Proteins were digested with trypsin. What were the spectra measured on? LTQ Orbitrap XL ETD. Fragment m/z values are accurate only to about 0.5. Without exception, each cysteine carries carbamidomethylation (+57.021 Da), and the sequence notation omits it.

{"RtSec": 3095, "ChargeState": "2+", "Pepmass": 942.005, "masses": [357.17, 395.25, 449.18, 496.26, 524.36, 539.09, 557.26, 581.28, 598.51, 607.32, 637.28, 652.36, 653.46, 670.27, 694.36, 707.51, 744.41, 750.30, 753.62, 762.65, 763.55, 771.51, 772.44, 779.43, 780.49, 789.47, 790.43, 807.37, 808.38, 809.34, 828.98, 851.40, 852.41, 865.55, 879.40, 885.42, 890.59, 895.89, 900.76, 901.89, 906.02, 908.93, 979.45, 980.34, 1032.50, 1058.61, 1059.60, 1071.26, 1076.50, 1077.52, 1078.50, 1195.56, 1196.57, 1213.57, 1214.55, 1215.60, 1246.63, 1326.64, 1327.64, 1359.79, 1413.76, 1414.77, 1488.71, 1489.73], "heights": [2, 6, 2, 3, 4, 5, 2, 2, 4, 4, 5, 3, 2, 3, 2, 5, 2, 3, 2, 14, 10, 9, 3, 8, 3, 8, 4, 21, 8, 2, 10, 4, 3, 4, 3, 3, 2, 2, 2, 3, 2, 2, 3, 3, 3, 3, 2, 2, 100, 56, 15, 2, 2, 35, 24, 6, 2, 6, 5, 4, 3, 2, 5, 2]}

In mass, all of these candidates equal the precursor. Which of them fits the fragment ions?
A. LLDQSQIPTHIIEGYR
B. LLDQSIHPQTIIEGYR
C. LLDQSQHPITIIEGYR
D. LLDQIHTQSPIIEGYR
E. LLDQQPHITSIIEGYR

B

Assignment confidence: almost certain, 99%
What each peak is: y3 = 395.25 | b5 = 557.26 | y10++ = 607.32 | y5 = 637.28 | b6-H2O = 652.36 | b6 = 670.27 | y12++ = 707.51 | y6 = 750.30 | y13-H2O++ = 762.65 | y13++ = 771.51 | a7 = 779.43 | b7-H2O = 789.47 | b7 = 807.37 | b7 iso1 = 808.38 | y14++ = 828.98 | y7 = 851.40 | y15++ = 885.42 | y8 = 979.45 | b9 = 1032.50 | y9 = 1076.50 | y9 iso1 = 1077.52 | y10-H2O = 1195.56 | y10 = 1213.57 | y10 iso1 = 1214.55 | b11 = 1246.63 | y11 = 1326.64 | y11 iso1 = 1327.64 | b12 = 1359.79 | y12 = 1413.76 | y12 iso1 = 1414.77 | b13 = 1488.71 | b13 iso1 = 1489.73